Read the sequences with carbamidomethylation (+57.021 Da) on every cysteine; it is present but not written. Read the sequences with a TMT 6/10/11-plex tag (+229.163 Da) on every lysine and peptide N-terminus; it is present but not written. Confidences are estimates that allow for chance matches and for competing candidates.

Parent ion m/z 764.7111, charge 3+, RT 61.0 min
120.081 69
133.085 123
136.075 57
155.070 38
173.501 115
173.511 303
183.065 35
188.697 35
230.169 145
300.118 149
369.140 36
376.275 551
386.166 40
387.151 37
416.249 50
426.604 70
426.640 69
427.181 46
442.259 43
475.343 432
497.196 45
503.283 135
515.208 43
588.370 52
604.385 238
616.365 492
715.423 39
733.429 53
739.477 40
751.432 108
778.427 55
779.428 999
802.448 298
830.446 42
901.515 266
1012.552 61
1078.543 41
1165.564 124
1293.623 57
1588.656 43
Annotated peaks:
imm. Y	136.08
whole tag	230.17
internal-PSD	300.12
y1	376.28
internal-PSDS	387.15
b1	416.25
y2	475.34
b2	503.28
internal-PSDSQ	515.21
a3	588.37
y3	604.39
b3	616.37
y4-H2O	715.42
y4	733.43
a4	751.43
b4	779.43
y5-H3PO4	802.45
y6-H3PO4	901.52
b7	1078.54
b8	1165.56
b9	1293.62
Top hit: WSLYPSDSQVS[Phospho]EEVK
Assignment confidence: 0.99
Alternatives: nothing close
Precursor error: -0.6 ppm | Intensity explained: 77% | Protein match: Secretogranin-1 (CHGB, P05060)

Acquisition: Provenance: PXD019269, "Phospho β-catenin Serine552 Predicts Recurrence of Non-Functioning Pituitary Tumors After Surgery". The biological source of the sample is Homo sapiens. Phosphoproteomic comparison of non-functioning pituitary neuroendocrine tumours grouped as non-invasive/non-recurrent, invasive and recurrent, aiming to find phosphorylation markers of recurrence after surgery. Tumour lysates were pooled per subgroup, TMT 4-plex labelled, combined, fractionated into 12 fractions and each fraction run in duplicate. Sample conditions: material: pituitary tumour tissue; clinical group: non-functioning pituitary tumour; extract: TiO2 phosphopeptide enrichment; tmt channels: non-invasive/non-recurrent (126), invasive (127, 129), recurrent (130); fraction: bRPLC fraction 9. The enzyme used for digestion was trypsin. Instrument = LTQ Orbitrap; fragmentation = HCD.